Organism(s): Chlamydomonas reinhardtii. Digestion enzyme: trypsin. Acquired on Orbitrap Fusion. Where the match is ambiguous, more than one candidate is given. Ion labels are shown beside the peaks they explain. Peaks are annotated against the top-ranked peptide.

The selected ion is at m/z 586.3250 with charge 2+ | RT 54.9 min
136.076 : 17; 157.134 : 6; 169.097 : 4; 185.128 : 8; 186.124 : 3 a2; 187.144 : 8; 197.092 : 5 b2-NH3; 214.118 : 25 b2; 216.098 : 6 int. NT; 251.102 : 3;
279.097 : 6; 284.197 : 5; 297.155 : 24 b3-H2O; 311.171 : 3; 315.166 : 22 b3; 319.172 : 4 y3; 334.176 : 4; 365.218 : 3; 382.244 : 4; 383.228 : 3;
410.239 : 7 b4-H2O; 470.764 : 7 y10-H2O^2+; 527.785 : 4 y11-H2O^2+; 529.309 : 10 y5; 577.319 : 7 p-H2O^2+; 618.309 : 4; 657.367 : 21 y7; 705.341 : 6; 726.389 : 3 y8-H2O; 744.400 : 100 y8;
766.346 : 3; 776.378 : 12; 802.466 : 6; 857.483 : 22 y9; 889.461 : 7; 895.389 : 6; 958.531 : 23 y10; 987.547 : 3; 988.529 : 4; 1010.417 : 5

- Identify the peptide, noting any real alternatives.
  VNTISAGPLGSR - near certain, 99%

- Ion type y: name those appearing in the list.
  y3, y5, y7, y8, y9 and y10.

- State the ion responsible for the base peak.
  For m/z 744.400, the assignment is y8: the last 8 residues (SAGPLGSR), charge 1+.

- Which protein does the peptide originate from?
  Uncharacterized protein (CHLRE_06g294950v5, A0A2K3DQI2), residues 292 to 303.